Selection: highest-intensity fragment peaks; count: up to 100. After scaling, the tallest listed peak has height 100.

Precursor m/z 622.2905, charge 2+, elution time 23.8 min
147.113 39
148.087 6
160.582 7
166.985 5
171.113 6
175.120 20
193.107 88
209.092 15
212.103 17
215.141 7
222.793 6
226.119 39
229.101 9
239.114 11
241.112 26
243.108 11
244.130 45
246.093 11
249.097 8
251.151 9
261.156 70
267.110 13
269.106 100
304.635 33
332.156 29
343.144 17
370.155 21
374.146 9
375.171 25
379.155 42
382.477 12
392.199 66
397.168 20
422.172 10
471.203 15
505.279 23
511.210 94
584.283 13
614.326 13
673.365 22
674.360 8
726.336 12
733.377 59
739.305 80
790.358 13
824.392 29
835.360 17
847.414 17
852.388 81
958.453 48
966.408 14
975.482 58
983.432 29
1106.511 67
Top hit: HMQNPMIMNK
Conf.: 99%
Also possible: none in contention
Molecular formula: C51H86N16O14S3; Calculated monoisotopic mass: 1242.5672 Da; Explained intensity: 76%; Backbone bonds with an ion: 9 of 9; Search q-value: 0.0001; Neutral mass: 1242.566 Da
Ion assignments: y1 = 147.113; NP internal = 212.103; PM internal = 229.101; a2 = 241.112; QN internal = 243.108; y2-NH3 = 244.130; MN internal = 246.093; y2 = 261.156; b2 = 269.106; b5++ = 304.635; NPM internal = 343.144; b6++ = 370.155; y3-NH3 = 375.171; b3-H2O = 379.155; y3 = 392.199; b3 = 397.168; MQNP internal = 471.203; y4 = 505.279; b4 = 511.210; y6 = 733.377; b6 = 739.305; a7 = 824.392; b7-NH3 = 835.360; y7 = 847.414; b7 = 852.388; y8-NH3 = 958.453; b8-NH3 = 966.408; y8 = 975.482; b8 = 983.432; y9 = 1106.511

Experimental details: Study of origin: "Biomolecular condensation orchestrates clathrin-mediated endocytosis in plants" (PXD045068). The sample was sourced from Arabidopsis thaliana. Sample conditions: strain: PSB-D; material: cell suspension culture. The sample was digested using trypsin. Acquired on Q Exactive.